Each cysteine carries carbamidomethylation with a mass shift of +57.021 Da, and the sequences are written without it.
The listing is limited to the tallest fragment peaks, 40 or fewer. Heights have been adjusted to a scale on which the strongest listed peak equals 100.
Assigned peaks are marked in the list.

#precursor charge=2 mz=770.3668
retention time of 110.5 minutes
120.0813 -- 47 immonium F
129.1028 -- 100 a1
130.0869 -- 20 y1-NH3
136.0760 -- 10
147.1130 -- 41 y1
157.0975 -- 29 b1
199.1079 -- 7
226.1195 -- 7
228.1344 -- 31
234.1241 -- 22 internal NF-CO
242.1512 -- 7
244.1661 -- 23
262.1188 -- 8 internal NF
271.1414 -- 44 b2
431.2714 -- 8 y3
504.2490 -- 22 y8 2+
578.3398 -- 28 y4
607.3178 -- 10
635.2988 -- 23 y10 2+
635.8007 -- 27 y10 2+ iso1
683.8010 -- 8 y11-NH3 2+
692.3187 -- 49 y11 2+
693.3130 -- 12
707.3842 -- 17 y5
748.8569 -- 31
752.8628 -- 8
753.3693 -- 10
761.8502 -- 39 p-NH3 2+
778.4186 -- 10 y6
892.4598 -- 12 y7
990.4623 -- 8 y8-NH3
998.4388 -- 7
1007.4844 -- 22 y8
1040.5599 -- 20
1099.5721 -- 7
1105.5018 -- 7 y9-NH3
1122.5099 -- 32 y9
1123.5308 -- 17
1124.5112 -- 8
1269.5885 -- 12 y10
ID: [Carbamyl]-INFDDNAEFRQK - 99%
Mods: carbamylation on the N-terminus; Formula: C66H98N20O23; Monoisotopic mass: 1538.7114 Da; Share of listed intensity explained: 75%; Bond coverage: 10 of 11; Organism: Homo sapiens; Observed mass: 1538.719 Da; Order taken from the database: R10-Q11

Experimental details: Sample organism: Homo sapiens. Sample details: method: Q Exactive, LC-MS/MS. The digest was prepared with trypsin. Fragmentation by HCD.